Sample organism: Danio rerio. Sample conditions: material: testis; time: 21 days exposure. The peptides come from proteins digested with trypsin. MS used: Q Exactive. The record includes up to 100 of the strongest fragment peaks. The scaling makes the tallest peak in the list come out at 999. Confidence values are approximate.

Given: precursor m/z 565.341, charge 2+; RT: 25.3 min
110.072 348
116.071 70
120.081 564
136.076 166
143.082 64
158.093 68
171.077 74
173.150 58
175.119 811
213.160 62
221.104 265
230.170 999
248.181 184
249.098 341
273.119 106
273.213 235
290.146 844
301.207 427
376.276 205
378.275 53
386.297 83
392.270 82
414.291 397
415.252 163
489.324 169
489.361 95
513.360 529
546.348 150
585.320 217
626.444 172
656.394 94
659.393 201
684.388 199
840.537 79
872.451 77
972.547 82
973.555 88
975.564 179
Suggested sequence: (tmt)-AIVIVDDR
Assignment confidence: secure, 99%
Next best: none in contention
Modifications: a TMT 6/10/11-plex tag on the N-terminus | Share of listed intensity explained: 53% | Order not fixed by the main ion series: V5-D6
Annotation: 158.093: y1-NH3; 175.119: y1; 213.160: internal-IV; 230.170: whole tag; 273.119: y2-NH3; 273.213: a1; 290.146: y2; 301.207: b1; 386.297: a2; 414.291: b2; 513.360: b3; 626.444: b4; 840.537: b6